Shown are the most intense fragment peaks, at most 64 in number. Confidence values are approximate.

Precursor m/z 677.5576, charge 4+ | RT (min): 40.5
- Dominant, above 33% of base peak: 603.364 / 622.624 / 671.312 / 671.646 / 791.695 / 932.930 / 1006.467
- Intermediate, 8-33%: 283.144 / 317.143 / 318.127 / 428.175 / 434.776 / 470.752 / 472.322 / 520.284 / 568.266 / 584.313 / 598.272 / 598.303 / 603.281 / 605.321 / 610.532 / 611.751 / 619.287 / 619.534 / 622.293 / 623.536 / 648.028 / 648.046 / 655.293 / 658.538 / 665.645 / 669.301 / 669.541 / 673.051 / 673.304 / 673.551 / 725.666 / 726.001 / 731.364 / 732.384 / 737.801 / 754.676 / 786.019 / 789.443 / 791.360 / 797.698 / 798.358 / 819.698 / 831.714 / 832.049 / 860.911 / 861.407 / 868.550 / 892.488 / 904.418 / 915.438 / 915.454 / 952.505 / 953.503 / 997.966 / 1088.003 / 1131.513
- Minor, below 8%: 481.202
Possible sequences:
- TDTQSYFGSGSDHDEKYWMALLR	very high, 99%
Mods: none | Formula: C119H171N31O40S | Cleavages seen: 14 of 22 | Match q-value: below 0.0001 | Stretches of unproven order: T1-D2, G10-D12, H13-D14, E15-K16, A20-R23
Ion assignments: {"int TQS": 317.143, "b3": 318.127, "b4-H2O": 428.175, "y4": 472.322, "y20^4": 598.272, "y15^3": 603.281, "y5": 603.364, "y9^2": 605.321, "y16^3": 622.293, "y16^3 13C": 622.624, "y21^4": 623.536, "y17^3": 671.312, "y17^3 13C": 671.646, "prec-H2O^4": 673.051, "prec-NH3^4": 673.304, "prec-NH3^4 13C": 673.551, "y18^3": 725.666, "y11^2": 731.364, "y19^3": 754.676, "y6": 789.443, "y14^2": 860.911, "y14^2 13C": 861.407, "y15^2": 904.418, "y16^2": 932.930, "y7": 952.505, "y7 13C": 953.503, "y17-NH3^2": 997.966, "y17^2": 1006.467, "y18^2": 1088.003, "y19^2": 1131.513}

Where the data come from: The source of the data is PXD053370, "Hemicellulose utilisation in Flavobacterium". The biological material was derived from Flavobacterium sp. F52. Sample details: strain: DSM2064 (UW101); material: whole cells; medium: minimal A medium with glucose. The enzyme used for digestion was trypsin. Instrument of acquisition: Orbitrap Fusion.